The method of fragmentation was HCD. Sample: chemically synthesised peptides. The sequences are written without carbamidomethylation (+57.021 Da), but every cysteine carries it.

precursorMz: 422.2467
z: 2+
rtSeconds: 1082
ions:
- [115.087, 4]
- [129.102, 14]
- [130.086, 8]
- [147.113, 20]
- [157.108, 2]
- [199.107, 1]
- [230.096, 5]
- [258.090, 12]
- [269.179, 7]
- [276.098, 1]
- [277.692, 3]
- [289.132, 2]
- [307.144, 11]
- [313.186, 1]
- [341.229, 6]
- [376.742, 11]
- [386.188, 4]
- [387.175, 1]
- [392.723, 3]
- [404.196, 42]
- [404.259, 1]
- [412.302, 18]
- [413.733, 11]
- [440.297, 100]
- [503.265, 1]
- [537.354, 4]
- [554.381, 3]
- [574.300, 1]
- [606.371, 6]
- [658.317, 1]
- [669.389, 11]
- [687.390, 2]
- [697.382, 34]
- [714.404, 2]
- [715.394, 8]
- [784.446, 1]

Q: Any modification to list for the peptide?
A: Modifications to report: none.

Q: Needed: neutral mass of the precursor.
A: 842.479 Da, which is the difference m/z − 1.00728 multiplied by 2.

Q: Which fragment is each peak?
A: y1 147.11, y2 307.14, y3 404.20, y4 503.27, y5 574.30, y6 687.39, b3 341.23, b4 440.30, b5 537.35, b5^2 269.18, b6 697.38, y1-H2O 129.10, y1-NH3 130.09, y2-H2O 289.13, y3-H2O 386.19, a4 412.30, a6 669.39, precursor-NH3^2 413.73, PC-CO internal 230.10, PC internal 258.09

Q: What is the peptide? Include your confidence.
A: RLAVPCK (confident)

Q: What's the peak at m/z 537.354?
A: Peak m/z 537.354 -> b5: the first 5 residues (RLAVP), charge 1+.

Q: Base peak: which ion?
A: Identity of m/z 440.297: b4 - the first 4 residues (RLAV), charge 1+.

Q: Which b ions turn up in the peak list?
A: b3, b4, b5 and b6.

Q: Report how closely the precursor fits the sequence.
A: theoretical_mz=422.2471; error=-0.9 ppm.